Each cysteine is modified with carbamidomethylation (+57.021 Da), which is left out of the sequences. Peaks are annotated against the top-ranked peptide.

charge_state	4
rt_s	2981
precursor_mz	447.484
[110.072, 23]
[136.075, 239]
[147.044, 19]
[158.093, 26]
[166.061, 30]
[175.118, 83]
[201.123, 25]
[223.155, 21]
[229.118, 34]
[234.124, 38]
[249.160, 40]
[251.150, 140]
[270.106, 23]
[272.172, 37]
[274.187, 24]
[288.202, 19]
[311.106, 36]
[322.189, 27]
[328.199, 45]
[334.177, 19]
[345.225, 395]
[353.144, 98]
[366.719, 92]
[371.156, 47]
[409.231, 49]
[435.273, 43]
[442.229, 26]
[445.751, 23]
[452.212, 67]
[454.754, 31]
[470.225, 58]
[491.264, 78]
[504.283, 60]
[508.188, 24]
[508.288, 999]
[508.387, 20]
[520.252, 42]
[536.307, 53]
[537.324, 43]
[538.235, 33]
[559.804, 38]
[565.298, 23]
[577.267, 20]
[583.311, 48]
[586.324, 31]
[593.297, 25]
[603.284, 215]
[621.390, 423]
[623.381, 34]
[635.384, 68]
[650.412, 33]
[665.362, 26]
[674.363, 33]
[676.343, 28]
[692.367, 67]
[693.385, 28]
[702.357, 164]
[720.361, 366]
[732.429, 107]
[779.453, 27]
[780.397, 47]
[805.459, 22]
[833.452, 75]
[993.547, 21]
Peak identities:
y(1) +R 175.118
y(2) +P 272.172
y(3) +H 409.231
y(4) +K 537.324
y(5) +L 650.412
y(6) +E 779.453
y(7)^2 +E 454.754
y(8)^2 +V 504.283
b(2) +YM[Oxidation] 311.106
b(4) +IN 538.235
y(1)-NH3 158.093
y(7)-H2O^2 445.751
y(9)-H2O^2 559.804
imm. H 110.072
imm. Y 136.075
Proposed sequence: YM[Oxidation]INLEVEELKHPR
Assignment confidence: 0.99
Mods: oxidation on M2; Bonds covered: 10 of 13; Source protein: RCG19966 (Tspyl4, F7EPM0); Protein positions: 271-284; Species: Rattus norvegicus

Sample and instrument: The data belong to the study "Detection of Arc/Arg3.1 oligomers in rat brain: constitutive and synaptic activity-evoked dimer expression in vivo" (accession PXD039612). Sample species: Rattus norvegicus. Enzymatic digestion was performed using trypsin. The fragmentation method was HCD, and the measurements were made on Orbitrap Exploris 480.